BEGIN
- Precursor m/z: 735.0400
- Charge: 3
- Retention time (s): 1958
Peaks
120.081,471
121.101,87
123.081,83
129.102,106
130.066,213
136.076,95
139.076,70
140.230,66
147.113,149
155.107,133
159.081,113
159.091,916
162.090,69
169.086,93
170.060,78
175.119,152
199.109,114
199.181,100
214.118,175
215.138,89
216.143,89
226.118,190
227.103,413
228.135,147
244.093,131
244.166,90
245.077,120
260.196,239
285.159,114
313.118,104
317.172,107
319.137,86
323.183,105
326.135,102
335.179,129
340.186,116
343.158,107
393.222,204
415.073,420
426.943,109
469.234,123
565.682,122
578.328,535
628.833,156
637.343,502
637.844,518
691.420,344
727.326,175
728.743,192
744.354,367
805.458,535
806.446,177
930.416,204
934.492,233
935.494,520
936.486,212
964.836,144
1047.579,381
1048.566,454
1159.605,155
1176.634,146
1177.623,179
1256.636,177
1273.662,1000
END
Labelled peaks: 147.113 y1 +K, 260.196 y2 +I, 578.328 y5 +GNF, 691.420 y6 +I, 806.446 y7 +N[Deamidated], 935.494 y8 +E, 1048.566 y9 +L, 1176.634 y10 +Q, 1273.662 y11 +P, 637.343 y11²⁺, 214.118 b2 +VN, 343.158 b3 +E, 744.354 b7, 930.416 b8 +W, 129.102 y1-H2O, 1159.605 y10-NH3, 1256.636 y11-NH3, 628.833 y11-NH3²⁺, 326.135 b3-NH3, 727.326 b7-NH3, 226.118 int PQ, 228.135 int LN, 244.093 int NE, 245.077 int EN[Deamidated], 319.137 int GNF, 120.081 imm. F, 159.091 imm. W, 637.844 y11²⁺ 13C
Peptide call: VNESSLNWPQLEN[Deamidated]IGNFIK, 0.75 or VNESSLNWPQ[Deamidated]LENIGNFIK, 0.20
Protein match: Calponin-3 (CNN3, Q15417); Location: 73-91; Taxon: Homo sapiens

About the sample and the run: The specimen is from Homo sapiens. Conditions of this sample: run type: fraction series; strain: HEK293; material: cells; fraction: 09. Protein cleavage by trypsin. Tandem mass spectra were obtained by HCD.